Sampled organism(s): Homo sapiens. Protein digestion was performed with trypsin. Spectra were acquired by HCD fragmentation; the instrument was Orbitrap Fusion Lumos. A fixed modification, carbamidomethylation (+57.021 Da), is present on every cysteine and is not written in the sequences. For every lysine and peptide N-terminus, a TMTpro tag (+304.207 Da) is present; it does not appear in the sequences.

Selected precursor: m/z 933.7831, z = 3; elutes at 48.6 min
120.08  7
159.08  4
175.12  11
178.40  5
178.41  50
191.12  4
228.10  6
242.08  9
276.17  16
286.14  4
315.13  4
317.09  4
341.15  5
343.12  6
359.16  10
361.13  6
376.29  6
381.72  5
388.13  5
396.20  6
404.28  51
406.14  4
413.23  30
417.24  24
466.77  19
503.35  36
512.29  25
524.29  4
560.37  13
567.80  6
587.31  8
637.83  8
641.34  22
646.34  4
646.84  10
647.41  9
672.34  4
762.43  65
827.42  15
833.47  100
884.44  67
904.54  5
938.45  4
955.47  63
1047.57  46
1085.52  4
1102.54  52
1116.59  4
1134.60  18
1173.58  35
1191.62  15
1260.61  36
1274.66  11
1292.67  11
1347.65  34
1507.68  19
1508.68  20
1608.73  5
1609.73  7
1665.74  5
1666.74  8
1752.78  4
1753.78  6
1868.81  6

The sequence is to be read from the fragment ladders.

Precursor neutral mass is 2798.327 Da (m/z 933.7831, charge state 3+).

y series from the C-terminal end, starting value H2O + H+ (19.018):
y1 175.12: +156.10 = R
y2 276.17: +101.05 = T
y3 413.23: +137.06 = H
y4 512.29: +99.06 = V
y5 641.34: +129.05 = E
y6 827.42: +186.08 = W
y7 884.44: +57.02 = G
y8 955.47: +71.03 = A
y9 1102.54: +147.07 = F
y10 1173.58: +71.04 = A
y11 1260.61: +87.03 = S
y12 1347.65: +87.04 = S
y13 1507.68: +160.03 = C(+57.02)
y14 1608.73: +101.05 = T
y15 1665.74: +57.01 = G
y16 1752.78: +87.04 = S
Step from the last y ion to MH+: 1046.55 = an open gap

b series, reading in from the N-terminus, initial value a proton (1.007):
b1 404.28: +403.27 = V with the terminal +304.21
b2 503.35: +99.07 = V
b3 560.37: +57.02 = G
b4 647.41: +87.04 = S
b5 762.43: +115.02 = D
b6 833.47: +71.04 = A
b8 1047.57: +214.10 = a gap, perhaps D + V
b9 1134.60: +87.03 = S
b10 1191.62: +57.02 = G
b11 1292.67: +101.05 = T

Reading, N- to C-terminus: VVGSDA(214.10 Da)SGTCSSAFAGWEVHTR (unresolved stretches are given as masses).

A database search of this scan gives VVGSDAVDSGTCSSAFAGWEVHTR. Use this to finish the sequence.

VD accounts for the 214.10 gap (calc. 214.095).
The whole peptide comes to 2798.325 Da, against 2798.327 measured.

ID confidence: 99%
Peaks accounted for:
- imm F, 120.08
- internal GT, 159.08
- y1, 175.12
- y2, 276.17
- internal DAV, 286.14
- internal VGSD, 359.16
- internal DSGT, 361.13
- a1, 376.29
- y3-17, 396.20
- b1, 404.28
- internal SGTC, 406.14
- y3, 413.23
- b2, 503.35
- y4, 512.29
- b3, 560.37
- y5, 641.34
- b4, 647.41
- b5, 762.43
- y6, 827.42
- b6, 833.47
- y7, 884.44
- y8-17, 938.45
- y8, 955.47
- b8, 1047.57
- y9-17, 1085.52
- y9, 1102.54
- b9-18, 1116.59
- b9, 1134.60
- y10, 1173.58
- b10, 1191.62
- y11, 1260.61
- b11-18, 1274.66
- b11, 1292.67
- y12, 1347.65
- y13, 1507.68
- y13 13C, 1508.68
- y14, 1608.73
- y14 13C, 1609.73
- y15, 1665.74
- y15 13C, 1666.74
- y16, 1752.78
- y16 13C, 1753.78